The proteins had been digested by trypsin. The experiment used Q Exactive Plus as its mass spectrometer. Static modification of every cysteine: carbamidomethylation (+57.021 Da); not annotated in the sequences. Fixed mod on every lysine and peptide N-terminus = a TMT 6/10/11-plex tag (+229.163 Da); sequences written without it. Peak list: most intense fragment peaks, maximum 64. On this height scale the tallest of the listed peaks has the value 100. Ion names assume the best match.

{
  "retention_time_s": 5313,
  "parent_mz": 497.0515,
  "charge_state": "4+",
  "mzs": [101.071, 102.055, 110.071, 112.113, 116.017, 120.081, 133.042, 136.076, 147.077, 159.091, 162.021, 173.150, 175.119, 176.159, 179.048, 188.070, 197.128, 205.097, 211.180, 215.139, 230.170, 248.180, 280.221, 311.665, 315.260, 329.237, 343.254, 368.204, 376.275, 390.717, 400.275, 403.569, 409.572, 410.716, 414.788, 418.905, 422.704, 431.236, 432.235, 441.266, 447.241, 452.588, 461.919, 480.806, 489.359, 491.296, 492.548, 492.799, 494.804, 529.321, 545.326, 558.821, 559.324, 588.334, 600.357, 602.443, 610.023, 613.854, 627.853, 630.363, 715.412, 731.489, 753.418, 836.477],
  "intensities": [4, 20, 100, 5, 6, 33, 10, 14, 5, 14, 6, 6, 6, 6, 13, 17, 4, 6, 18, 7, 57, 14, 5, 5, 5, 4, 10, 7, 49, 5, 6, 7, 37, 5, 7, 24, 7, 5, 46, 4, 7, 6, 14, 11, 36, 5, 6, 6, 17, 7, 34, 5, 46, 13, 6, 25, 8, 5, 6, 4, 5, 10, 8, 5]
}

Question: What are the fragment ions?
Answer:
- E immonium, 102.055
- H immonium, 110.071
- C(cam) immonium, 133.042
- tag ion, 230.170
- y1, 376.275
- b4++, 414.788
- b7+++, 418.905
- b8+++, 461.919
- y2, 489.359
- prec-H2O++++, 492.548
- prec-NH3++++, 492.799
- b5++, 494.804
- b6++, 559.324
- y3, 602.443
- b7++, 627.853
- y4, 731.489

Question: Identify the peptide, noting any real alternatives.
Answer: KIAGCEHELLK
Assignment confidence: 99%

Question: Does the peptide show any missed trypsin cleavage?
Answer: Number missed: 1, directly after K1.

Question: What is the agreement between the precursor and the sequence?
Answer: m/z calculated: 497.0510. Resulting error: +1.1 ppm.